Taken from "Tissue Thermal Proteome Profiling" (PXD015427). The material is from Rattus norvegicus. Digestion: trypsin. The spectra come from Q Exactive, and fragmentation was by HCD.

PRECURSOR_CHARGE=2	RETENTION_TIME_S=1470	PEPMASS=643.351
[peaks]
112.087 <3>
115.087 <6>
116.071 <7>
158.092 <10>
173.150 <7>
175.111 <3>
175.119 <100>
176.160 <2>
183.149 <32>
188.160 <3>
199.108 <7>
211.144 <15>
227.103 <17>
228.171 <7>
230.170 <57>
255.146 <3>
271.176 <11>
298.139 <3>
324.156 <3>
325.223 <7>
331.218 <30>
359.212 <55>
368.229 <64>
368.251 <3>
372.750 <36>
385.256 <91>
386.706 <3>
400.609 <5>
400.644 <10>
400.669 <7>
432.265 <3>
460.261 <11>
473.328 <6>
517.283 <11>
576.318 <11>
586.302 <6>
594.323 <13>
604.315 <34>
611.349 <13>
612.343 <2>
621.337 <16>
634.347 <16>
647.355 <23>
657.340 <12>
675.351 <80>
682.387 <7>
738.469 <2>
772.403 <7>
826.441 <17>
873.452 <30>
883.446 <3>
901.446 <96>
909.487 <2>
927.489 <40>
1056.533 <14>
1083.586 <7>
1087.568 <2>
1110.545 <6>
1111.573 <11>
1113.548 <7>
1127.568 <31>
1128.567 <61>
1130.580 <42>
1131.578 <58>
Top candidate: (tmt)-ETGSAPEPIR
Match confidence: 99%
Modified residues: a TMT 6/10/11-plex tag on the N-terminus
Molecular formula: C52[13C]4H93N14[15N]O19
Share of listed intensity explained: 72%
Bond coverage: 8 of 9
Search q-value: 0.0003
Protein match: Inositol-trisphosphate 3-kinase B (Itpkb, P42335)
Location: 345-354
Species: Rattus norvegicus
Observed mass: 1284.687 Da
Residues whose order the peaks leave open: P8-I9
Fragment annotation: {"immonium R-NH3": 112.09, "y1-NH3": 158.09, "y1": 175.12, "PI-CO internal": 183.15, "PE-CO internal": 199.11, "PI internal": 211.14, "PE internal": 227.10, "whole tag": 230.17, "y2-NH3": 271.18, "APE internal": 298.14, "PEP internal": 324.16, "a1": 331.22, "b1": 359.21, "y3-NH3": 368.23, "y3": 385.26, "a2": 432.27, "b2": 460.26, "b3": 517.28, "a4": 576.32, "b4-H2O": 586.30, "y5-NH3": 594.32, "b4": 604.32, "y5": 611.35, "precursor-H2O++": 634.35, "a5": 647.36, "b5-H2O": 657.34, "b5": 675.35, "y6": 682.39, "b6": 772.40, "y8": 826.44, "a7": 873.45, "b7": 901.45, "y9": 927.49, "a9": 1083.59, "b9": 1111.57}